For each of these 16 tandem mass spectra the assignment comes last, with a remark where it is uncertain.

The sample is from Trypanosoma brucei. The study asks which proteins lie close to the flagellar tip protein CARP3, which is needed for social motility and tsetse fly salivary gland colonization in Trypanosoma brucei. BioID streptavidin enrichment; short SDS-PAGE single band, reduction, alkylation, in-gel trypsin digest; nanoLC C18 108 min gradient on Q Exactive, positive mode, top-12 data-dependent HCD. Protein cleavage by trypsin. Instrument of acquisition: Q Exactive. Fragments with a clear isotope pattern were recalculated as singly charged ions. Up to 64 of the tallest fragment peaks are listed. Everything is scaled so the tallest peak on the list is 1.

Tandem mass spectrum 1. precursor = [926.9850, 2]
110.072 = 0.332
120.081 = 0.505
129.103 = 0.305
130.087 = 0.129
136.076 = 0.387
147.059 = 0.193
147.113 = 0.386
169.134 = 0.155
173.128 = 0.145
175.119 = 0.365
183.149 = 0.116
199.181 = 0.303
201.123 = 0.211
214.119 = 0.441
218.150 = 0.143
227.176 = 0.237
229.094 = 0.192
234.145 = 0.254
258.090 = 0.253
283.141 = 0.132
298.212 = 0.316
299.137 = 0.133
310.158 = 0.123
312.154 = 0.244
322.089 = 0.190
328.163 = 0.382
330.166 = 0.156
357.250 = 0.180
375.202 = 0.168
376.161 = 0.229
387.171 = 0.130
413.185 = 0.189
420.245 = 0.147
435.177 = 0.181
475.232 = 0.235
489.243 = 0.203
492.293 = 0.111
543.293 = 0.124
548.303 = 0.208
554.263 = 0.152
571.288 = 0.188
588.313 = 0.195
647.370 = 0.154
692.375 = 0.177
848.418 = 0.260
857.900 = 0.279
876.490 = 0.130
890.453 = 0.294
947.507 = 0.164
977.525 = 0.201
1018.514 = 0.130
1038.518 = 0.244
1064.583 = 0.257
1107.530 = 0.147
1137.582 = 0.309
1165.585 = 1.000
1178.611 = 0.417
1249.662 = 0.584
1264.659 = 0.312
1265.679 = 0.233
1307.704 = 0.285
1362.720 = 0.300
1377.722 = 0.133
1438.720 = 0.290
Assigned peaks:
147.113,y1 +K
234.145,y2 +S
420.245,y4 +SV
548.303,y5 +Q
647.370,y6 +V
890.453,y8 +NE
1018.514,y9 +Q
1165.585,y10 +F
1264.659,y11 +V
1377.722,y12 +L
214.119,b2 +VN
328.163,b3 +N
475.232,b4 +F
588.313,b5 +L
129.103,y1-H2O
130.087,y1-NH3
571.288,b5-NH3
375.202,NFL internal
376.161,NNF internal
489.243,NNFL internal
120.081,imm. F
Candidate sequences:
1. VNNFLVFQNEVQSVSK as its M+1 isotope - almost certain
PTMs: none; Explained intensity: 38%; Taxon: Trypanosoma brucei; Order not fixed by the main ion series: V1-N2, N9-E10, S13-V14

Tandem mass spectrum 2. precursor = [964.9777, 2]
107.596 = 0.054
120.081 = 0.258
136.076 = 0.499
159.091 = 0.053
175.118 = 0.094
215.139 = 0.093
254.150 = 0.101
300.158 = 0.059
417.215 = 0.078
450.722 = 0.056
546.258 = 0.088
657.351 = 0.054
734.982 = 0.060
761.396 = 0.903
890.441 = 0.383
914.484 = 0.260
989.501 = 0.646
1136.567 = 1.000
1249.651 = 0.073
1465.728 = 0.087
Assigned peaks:
175.118,y1 +R
761.396,y7
890.441,y8 +E
989.501,y9 +V
1136.567,y10 +F
1249.651,y11 +I
1465.728,y13 +TD
300.158,b3 +ELG
546.258,b5-H2O
215.139,a2
120.081,imm. F
136.076,imm. Y
Candidate sequences:
1. ELGYTDIFVEPSASFPR as its M+1 isotope - almost certain
PTMs: none; Explained intensity: 85%; Taxon: Trypanosoma brucei; Order not fixed by the main ion series: E1-G3, T5-D6, P11-P16

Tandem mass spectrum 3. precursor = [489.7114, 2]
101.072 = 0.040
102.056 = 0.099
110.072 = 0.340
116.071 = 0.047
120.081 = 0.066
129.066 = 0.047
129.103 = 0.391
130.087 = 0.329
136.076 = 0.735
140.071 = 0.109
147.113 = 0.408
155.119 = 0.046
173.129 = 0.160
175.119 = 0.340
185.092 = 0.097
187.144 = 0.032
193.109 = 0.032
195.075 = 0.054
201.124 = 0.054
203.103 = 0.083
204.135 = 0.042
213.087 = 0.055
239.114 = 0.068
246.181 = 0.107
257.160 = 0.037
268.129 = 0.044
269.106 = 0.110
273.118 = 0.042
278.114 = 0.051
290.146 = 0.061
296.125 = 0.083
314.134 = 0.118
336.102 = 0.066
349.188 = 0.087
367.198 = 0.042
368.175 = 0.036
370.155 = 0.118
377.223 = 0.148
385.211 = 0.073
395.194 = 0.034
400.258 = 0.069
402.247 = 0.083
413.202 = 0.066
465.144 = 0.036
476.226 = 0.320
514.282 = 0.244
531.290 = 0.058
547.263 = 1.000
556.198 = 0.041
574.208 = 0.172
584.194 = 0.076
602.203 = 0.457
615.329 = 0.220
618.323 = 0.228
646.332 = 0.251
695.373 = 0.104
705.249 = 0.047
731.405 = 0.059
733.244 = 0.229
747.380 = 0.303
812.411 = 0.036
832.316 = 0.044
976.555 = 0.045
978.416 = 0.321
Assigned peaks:
147.113,y1 +K
246.181,y2 +V
377.223,y3 +M
514.282,y4 +H
615.329,y5 +T
465.144,b4
602.203,b5 +H
733.244,b6 +M
832.316,b7 +V
129.103,y1-H2O
130.087,y1-NH3
584.194,b5-H2O
336.102,a3
574.208,a5
705.249,a6
978.416,parent
368.175,HMV internal
370.155,THM internal
110.072,imm. H
136.076,imm. Y
Candidate sequences:
1. C(pyrocam)GYTHMVK - more likely than not

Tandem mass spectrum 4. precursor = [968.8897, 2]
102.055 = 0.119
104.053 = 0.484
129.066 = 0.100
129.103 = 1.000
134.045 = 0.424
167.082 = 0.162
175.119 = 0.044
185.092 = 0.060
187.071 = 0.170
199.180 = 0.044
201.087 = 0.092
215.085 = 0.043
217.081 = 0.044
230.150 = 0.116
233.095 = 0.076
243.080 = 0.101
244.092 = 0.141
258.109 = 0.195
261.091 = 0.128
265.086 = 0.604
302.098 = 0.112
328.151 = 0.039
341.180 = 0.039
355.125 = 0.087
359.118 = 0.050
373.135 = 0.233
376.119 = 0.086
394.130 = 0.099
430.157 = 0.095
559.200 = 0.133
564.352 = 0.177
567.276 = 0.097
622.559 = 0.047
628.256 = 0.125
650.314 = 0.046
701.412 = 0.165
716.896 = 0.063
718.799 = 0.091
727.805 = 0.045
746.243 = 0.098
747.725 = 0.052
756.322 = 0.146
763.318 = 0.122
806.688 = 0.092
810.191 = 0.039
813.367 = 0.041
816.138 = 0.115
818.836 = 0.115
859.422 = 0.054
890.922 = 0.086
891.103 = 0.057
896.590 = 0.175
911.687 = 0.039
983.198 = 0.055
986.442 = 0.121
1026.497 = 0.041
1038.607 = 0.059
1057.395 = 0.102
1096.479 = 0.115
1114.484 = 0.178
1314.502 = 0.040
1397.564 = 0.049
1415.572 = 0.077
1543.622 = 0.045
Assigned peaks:
134.045,y1 +D
265.086,y2 +M
394.130,y3 +E
986.442,b10
1114.484,b12 +GA
1415.572,b15 +GED
1543.622,b17 +GA
376.119,y3-H2O
341.180,b3-H2O
567.276,b5-H2O
1096.479,b12-H2O
1397.564,b15-H2O
727.805,b16-H2O 2+
763.318,b17-H2O 2+
102.055,a1
244.092,GGE internal
258.109,EGA internal
302.098,GED internal
328.151,PET internal
359.118,GEDG internal
373.135,AGED internal
104.053,imm. M
Candidate sequences:
1. ETKPETGGGEGAGEDGAEMD - highly likely
PTMs: none; Explained intensity: 43%; Taxon: Trypanosoma brucei; Termini: one end was not made by the enzyme; Order not fixed by the main ion series: E1-E10, G11-A12, G13-D15, G16-A17

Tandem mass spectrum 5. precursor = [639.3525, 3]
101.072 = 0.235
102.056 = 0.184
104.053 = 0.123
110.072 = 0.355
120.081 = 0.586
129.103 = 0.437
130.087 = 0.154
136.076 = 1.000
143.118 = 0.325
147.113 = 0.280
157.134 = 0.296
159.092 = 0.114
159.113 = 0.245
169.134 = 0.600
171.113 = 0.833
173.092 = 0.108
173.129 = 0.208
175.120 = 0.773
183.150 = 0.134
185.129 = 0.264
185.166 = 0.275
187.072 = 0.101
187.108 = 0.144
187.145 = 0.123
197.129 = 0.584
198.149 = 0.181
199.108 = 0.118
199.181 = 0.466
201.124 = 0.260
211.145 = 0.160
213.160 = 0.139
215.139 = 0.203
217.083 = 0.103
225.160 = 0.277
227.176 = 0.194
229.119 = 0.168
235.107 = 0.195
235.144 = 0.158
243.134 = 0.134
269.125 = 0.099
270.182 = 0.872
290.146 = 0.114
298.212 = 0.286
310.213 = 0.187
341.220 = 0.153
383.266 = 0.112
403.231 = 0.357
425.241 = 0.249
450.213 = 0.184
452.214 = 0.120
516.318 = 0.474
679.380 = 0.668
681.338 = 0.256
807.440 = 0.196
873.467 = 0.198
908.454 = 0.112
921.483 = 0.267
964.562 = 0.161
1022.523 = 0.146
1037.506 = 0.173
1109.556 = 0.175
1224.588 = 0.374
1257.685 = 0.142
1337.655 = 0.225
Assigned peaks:
175.120,y1 +R
290.146,y2 +D
403.231,y3 +L
516.318,y4 +L
679.380,y5 +Y
807.440,y6 +Q
921.483,y7 +N
1022.523,y8 +T
1109.556,y9 +S
1224.588,y10 +D
171.113,b2 +VA
270.182,b3 +V
383.266,b4 +L
143.118,a2
169.134,PV-CO internal
183.150,LP-CO internal
185.166,VL-CO internal
197.129,PV internal
199.181,LL-CO internal
201.124,ID-CO internal
211.145,LP internal
213.160,VL internal
227.176,LL internal
229.119,ID internal
310.213,VLP internal
425.241,PVID internal
101.072,imm. Q
136.076,imm. Y
Candidate sequences:
1. VAVLPVIDSTNQYLLDR - almost certain
PTMs: none; Explained intensity: 59%; Taxon: Escherichia coli; Termini: one end was not made by the enzyme; Order not fixed by the main ion series: V1-A2, P5-I7

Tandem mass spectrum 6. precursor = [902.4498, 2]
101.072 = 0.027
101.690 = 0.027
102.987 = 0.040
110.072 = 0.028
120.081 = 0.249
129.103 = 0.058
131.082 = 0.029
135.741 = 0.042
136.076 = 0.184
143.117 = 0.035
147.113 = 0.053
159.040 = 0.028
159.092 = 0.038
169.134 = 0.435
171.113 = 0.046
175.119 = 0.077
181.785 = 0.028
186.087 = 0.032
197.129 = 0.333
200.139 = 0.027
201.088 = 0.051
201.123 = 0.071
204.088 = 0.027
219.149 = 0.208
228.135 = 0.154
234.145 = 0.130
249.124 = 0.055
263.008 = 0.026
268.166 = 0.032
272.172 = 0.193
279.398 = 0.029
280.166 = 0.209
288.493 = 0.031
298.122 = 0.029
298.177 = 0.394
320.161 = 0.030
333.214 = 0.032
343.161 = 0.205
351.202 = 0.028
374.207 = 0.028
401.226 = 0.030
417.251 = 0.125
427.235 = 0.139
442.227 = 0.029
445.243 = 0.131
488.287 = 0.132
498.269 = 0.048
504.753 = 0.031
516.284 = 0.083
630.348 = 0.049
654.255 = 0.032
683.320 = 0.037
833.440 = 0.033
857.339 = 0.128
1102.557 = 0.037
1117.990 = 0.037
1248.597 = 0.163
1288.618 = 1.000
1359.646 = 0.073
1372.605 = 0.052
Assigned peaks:
147.113,y1 +K
234.145,y2 +S
333.214,y3 +V
1288.618,y12
1359.646,y13 +A
197.129,b2 +PV
298.177,b3 +T
445.243,b4 +F
516.284,b5 +A
1372.605,b13
129.103,y1-H2O
280.166,b3-H2O
427.235,b4-H2O
498.269,b5-H2O
169.134,a2
417.251,a4
488.287,a5
186.087,NA internal
200.139,LN-CO internal
201.123,VT internal
228.135,LN internal
249.124,TF internal
320.161,TFA internal
120.081,imm. F
Candidate sequences:
1. PVTFAPDC(cam)LNAADVVSK - almost certain
PTMs: carbamidomethylation on C8; Explained intensity: 66%; Order not fixed by the main ion series: P1-V2, P6-D13

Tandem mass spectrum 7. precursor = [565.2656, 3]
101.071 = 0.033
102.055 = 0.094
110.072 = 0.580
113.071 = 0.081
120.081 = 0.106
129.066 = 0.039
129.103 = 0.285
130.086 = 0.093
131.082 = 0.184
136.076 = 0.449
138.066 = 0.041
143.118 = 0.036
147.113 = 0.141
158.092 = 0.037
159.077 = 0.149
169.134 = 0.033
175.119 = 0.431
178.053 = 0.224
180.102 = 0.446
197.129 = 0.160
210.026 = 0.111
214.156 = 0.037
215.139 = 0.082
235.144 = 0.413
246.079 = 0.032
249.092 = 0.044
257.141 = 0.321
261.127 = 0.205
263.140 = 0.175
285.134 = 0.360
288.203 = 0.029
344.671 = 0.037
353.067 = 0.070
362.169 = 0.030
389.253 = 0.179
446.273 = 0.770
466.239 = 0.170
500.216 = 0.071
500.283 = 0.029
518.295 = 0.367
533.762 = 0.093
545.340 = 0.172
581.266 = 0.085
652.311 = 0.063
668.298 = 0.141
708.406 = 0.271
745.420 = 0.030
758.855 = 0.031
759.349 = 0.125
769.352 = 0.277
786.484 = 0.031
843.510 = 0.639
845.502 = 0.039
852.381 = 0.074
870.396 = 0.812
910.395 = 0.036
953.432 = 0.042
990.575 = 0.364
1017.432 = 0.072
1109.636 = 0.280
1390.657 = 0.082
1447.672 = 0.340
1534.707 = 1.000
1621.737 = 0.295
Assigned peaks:
175.119,y1 +R
288.203,y2 +I
389.253,y3 +T
518.295,y4 +E
745.420,y6 +NI
652.311,y11 2+
1390.657,y12 +S
1447.672,y13 +G
1534.707,y14 +S
1621.737,y15 +S
159.077,b2 +AS
158.092,y1-NH3
500.283,y4-H2O
758.855,y14-H2O 2+
759.349,y14-NH3 2+
131.082,a2
102.055,imm. E
Candidate sequences:
1. ASSGSGRDDDNIETIR as its M+1 isotope - almost certain
PTMs: none; Explained intensity: 28%; Taxon: Trypanosoma brucei; Order not fixed by the main ion series: G6-D10, N11-I12

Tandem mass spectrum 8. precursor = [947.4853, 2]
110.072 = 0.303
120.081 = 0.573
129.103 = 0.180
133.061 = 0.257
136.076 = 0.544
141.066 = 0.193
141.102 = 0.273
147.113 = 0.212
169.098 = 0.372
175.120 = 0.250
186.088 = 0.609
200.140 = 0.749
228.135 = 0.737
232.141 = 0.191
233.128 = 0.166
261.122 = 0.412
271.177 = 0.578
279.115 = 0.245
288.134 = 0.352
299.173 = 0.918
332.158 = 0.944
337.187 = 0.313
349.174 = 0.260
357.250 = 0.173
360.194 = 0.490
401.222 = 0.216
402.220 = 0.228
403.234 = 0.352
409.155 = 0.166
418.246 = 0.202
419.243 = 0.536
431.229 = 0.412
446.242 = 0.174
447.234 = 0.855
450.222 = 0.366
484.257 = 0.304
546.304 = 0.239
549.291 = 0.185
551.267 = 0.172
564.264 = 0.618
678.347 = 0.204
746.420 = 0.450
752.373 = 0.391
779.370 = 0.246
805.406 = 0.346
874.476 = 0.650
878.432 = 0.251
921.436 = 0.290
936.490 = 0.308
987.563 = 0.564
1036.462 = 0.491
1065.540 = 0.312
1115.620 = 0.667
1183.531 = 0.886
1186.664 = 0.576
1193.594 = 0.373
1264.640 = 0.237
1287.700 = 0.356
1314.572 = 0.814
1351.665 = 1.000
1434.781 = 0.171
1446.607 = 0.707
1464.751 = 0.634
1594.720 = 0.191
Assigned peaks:
175.120,y1 +R
232.141,y2 +G
447.234,y4 +SQ
546.304,y5 +V
746.420,y7 +SL
874.476,y8 +Q
987.563,y9 +I
1115.620,y10 +Q
1186.664,y11 +A
1287.700,y12 +T
1434.781,y13 +F
228.135,b2 +NI
299.173,b3 +A
200.140,a2
271.177,a3
409.155,C(cam)FT internal
120.081,imm. F
Candidate sequences:
1. NIAC(cam)FTAQIQSLVSQGR as its M+1 isotope - almost certain
PTMs: carbamidomethylation on C4; Explained intensity: 33%; Taxon: Trypanosoma brucei; Order not fixed by the main ion series: N1-I2, S11-L12, S14-Q15

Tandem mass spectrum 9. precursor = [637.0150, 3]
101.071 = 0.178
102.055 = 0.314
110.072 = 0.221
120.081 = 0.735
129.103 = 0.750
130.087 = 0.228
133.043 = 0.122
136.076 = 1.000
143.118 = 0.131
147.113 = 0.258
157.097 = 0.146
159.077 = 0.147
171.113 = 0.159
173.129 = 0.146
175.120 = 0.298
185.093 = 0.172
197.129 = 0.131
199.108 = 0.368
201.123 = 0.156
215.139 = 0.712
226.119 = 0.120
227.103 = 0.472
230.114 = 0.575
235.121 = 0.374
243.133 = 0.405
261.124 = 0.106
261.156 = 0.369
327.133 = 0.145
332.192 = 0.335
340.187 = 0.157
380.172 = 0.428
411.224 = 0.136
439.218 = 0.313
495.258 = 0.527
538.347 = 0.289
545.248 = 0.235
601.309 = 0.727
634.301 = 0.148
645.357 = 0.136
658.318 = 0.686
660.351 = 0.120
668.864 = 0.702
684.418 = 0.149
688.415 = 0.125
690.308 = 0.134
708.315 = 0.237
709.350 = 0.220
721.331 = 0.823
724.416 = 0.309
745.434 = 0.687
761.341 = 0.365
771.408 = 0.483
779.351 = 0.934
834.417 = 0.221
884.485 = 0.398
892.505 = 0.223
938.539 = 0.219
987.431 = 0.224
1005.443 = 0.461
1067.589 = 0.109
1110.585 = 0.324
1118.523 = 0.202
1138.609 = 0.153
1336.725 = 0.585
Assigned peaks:
175.120,y1 +R
538.347,y4 +HIL
724.416,y6 +AD
938.539,y8 +TL
1067.589,y9 +E
1138.609,y10 +A
1336.725,y12 +PT
668.864,y12 2+
243.133,b2 +LE
660.351,y12-NH3 2+
215.139,a2
102.055,imm. E
110.072,imm. H
Candidate sequences:
1. LETGAVPTAETLADHILR as its M+2 isotope - highly likely
PTMs: none; Explained intensity: 21%; Taxon: Trypanosoma brucei; Order not fixed by the main ion series: L1-E2, T3-V6, P7-T8, T11-L12, A13-D14, H15-L17

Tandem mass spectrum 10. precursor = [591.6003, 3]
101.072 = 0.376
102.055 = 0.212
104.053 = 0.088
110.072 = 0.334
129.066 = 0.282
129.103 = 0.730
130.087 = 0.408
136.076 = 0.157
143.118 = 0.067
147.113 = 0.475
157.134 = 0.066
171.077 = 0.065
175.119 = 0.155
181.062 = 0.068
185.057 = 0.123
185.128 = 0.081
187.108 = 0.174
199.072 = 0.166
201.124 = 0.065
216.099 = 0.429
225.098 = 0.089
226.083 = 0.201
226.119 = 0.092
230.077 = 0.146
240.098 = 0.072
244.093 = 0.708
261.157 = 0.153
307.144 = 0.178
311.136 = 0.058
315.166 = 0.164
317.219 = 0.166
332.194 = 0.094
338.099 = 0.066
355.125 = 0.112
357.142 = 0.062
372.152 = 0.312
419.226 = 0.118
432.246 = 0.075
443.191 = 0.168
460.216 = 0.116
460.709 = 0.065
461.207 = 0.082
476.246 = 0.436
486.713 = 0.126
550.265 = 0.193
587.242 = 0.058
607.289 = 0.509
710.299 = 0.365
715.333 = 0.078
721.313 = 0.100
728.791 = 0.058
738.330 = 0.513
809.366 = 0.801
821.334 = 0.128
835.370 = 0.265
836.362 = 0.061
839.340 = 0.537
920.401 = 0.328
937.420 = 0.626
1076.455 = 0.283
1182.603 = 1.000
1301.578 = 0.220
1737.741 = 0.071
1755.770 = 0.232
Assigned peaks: none made
Candidate sequences: no confident match

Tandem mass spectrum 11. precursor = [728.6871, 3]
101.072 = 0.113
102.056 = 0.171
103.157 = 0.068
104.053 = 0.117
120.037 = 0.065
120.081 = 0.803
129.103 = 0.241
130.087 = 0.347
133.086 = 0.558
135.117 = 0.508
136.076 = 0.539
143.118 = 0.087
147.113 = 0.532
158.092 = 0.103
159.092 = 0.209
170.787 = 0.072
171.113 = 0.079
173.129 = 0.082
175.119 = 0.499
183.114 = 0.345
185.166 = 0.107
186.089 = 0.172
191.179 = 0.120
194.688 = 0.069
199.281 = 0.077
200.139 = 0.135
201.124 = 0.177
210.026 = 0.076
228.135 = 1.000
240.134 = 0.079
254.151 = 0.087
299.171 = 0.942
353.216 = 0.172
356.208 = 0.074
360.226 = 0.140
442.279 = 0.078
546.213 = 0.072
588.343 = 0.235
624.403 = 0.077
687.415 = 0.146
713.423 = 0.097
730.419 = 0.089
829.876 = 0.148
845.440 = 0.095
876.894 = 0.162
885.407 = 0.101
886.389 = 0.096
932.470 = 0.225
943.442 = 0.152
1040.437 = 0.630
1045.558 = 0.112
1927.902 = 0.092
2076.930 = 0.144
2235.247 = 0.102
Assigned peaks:
147.113,y1 +K
360.226,y3 +NV
588.343,y5 +LD
845.440,y7 +EQ
932.470,y8 +S
1045.558,y9 +L
829.876,y14 2+
943.442,y16 2+ +VQ
228.135,b2 +LN
299.171,b3 +A
1040.437,b9
129.103,y1-H2O
130.087,y1-NH3
885.407,y15-NH3 2+
200.139,a2
143.118,AV-CO internal
158.092,NA-CO internal
171.113,AV internal
173.129,LS-CO internal
183.114,LS-H2O internal
186.089,NA internal
201.124,LS internal
101.072,imm. Q
102.056,imm. E
120.081,imm. F
Candidate sequences:
1. LNAVQVFDDVLSEQLDNVK, carrying a calcium ion in place of two protons (+37.947 Da) at an undetermined site - highly likely
Taxon: Trypanosoma brucei

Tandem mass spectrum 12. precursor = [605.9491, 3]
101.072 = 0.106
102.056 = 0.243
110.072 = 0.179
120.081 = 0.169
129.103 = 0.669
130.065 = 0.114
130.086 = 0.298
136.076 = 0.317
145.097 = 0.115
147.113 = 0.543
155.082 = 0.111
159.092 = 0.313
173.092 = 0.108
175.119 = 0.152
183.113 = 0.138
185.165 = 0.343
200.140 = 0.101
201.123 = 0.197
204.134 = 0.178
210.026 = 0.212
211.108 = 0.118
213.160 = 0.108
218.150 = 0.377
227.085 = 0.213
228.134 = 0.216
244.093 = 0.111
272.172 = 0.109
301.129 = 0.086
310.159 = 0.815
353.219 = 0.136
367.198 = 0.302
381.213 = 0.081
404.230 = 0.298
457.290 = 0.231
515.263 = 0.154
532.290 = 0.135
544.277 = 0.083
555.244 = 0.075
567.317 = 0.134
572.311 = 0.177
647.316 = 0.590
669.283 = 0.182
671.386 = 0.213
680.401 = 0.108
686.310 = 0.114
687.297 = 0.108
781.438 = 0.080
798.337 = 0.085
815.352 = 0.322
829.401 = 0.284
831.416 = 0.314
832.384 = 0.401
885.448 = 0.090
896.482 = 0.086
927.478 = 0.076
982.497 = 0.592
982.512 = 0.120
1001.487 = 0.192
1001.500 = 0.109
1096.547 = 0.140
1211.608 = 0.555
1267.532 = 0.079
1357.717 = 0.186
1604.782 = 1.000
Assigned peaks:
147.113,y1 +K
218.150,y2 +A
404.230,y3 +W
532.290,y4 +Q
647.316,y5 +D
1001.487,y6 +K(bio)
686.310,b6
815.352,b7 +E
129.103,y1-H2O
130.086,y1-NH3
200.140,y2-H2O
201.123,y2-NH3
515.263,y4-NH3
555.244,b5-NH3
669.283,b6-NH3
1267.532,b9-NH3
101.072,imm. Q
102.056,imm. E
159.092,imm. W
Candidate sequences:
1. KGEEQNEK(bio)DQWAK - highly likely
PTMs: biotinylation on K8; Explained intensity: 34%; Taxon: Trypanosoma brucei; Order not fixed by the main ion series: K1-N6

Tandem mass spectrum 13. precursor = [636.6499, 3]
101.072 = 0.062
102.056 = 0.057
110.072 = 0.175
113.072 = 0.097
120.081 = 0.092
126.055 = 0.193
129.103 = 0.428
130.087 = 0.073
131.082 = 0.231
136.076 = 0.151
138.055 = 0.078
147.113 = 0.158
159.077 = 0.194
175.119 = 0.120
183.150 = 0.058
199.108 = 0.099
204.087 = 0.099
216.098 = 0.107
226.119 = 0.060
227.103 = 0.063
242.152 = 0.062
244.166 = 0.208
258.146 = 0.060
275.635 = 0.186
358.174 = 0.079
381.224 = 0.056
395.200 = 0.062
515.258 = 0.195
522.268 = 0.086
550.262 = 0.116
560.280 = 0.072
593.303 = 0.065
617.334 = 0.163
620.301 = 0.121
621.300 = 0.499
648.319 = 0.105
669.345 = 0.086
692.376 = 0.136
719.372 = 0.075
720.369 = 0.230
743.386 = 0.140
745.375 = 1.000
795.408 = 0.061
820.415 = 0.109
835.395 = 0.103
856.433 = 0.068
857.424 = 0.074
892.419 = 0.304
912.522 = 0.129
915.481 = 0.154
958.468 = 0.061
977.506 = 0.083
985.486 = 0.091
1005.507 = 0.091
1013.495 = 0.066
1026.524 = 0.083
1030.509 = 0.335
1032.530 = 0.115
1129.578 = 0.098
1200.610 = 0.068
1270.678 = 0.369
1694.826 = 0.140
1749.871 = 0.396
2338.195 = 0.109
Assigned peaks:
147.113,y1 +K
648.319,y6
745.375,y7 +P
915.481,y9 +GL
1030.509,y10 +N(deam)
1129.578,y11 +V
1200.610,y12 +A
669.345,y13 2+ +H
1749.871,y17
159.077,b2 +GT
129.103,y1-H2O
130.087,y1-NH3
258.146,y2-H2O
131.082,a2
550.262,PESVH internal
621.300,PESVHA internal
102.056,imm. E
110.072,imm. H
Candidate sequences:
1. GTPESVHAVN(deam)GLPTEAAEK - almost certain
PTMs: deamidation on N10; Explained intensity: 45%; Taxon: Trypanosoma brucei; Order not fixed by the main ion series: G1-T2, P3-V6, G11-L12, T14-E18

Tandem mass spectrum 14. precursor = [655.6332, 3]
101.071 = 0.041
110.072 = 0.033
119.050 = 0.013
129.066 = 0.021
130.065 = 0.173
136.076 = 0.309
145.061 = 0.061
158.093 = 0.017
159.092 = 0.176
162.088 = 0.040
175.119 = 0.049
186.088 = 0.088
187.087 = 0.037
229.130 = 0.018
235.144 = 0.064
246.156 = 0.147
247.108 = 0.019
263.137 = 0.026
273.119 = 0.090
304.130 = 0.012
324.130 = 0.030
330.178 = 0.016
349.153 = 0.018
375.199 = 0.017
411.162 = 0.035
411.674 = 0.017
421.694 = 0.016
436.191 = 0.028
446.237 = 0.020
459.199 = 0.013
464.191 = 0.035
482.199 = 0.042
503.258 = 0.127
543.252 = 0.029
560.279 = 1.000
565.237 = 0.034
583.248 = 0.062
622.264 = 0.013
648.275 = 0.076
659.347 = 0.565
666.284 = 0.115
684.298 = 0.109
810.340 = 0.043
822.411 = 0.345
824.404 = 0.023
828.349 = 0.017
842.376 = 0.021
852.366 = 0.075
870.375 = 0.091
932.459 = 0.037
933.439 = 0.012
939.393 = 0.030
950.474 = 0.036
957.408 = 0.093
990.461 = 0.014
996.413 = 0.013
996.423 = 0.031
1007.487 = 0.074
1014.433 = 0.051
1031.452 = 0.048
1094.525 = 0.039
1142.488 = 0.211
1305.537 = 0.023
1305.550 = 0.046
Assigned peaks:
175.119,y1 +R
246.156,y2 +A
842.376,b10
957.408,b11 +D
158.093,y1-NH3
411.162,b5-NH3
939.393,b11-H2O
229.130,a3
101.071,imm. Q
Candidate sequences:
1. AQGNGSGVGNDN(deam)SDLTASAAR as its M+2 isotope - about even
2. AQGNGSGVGNDNSDLTASAAR as its M+3 isotope - less likely
The extra dalton could be deamidation or an isotope peak.

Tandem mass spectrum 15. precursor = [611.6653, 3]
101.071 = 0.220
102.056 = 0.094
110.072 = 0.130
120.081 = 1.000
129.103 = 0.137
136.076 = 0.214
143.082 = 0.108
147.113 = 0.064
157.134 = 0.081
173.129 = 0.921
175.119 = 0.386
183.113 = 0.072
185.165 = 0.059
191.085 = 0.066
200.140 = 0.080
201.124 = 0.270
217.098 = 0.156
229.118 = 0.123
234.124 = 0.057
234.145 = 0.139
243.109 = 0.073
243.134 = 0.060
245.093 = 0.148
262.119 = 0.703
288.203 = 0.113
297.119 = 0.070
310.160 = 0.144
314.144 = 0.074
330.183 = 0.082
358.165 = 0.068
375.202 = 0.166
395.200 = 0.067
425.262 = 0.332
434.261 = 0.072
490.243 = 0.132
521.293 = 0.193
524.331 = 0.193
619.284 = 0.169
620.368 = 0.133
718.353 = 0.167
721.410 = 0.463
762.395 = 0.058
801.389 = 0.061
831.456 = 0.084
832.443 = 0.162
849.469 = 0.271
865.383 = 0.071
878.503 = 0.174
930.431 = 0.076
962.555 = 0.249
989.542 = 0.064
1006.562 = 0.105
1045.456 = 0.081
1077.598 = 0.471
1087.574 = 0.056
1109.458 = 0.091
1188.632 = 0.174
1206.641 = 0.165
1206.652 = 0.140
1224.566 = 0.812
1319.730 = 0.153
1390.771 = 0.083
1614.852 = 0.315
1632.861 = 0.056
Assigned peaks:
175.119,y1 +R
288.203,y2 +I
425.262,y3 +H
524.331,y4 +V
878.503,y5 +K(bio)
1006.562,y6 +Q
1077.598,y7 +A
1206.641,y8 +E
1319.730,y9 +L
1390.771,y10 +A
1632.861,y12 +QN
201.124,b2 +TV
989.542,y6-NH3
1188.632,y8-H2O
1614.852,y12-H2O
183.113,b2-H2O
173.129,a2
314.144,QNA internal
101.071,imm. Q
102.056,imm. E
110.072,imm. H
Candidate sequences:
1. TVQNALEAQK(bio)VHIR - highly likely
PTMs: biotinylation on K10; Explained intensity: 38%; Taxon: Trypanosoma brucei; Order not fixed by the main ion series: T1-V2, Q3-N4

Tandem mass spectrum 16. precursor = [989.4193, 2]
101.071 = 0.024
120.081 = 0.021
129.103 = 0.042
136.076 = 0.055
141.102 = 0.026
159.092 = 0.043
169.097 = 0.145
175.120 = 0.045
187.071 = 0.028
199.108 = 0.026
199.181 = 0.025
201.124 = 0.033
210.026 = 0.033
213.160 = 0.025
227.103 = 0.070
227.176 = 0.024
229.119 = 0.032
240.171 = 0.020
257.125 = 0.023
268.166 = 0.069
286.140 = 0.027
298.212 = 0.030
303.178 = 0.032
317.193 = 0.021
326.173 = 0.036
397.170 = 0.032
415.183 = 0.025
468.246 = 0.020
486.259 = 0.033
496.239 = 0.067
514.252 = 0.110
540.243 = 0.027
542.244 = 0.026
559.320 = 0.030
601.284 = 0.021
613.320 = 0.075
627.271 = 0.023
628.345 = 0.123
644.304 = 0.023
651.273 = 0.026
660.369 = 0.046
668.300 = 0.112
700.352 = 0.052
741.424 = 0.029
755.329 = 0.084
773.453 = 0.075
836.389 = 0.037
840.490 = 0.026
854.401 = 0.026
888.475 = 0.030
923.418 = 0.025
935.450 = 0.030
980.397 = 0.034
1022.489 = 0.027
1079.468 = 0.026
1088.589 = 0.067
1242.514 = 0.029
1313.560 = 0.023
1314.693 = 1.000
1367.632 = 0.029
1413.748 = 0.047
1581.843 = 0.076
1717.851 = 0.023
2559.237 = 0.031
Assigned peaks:
175.120,y1 +R
980.397,y8
1079.468,y9 +V
540.243,y9 2+
1242.514,y10 +Y
1313.560,y11 +A
187.071,b2 +EG
136.076,imm. Y
159.092,imm. W
Candidate sequences:
1. EGWEYAYVMDVSEDER - about even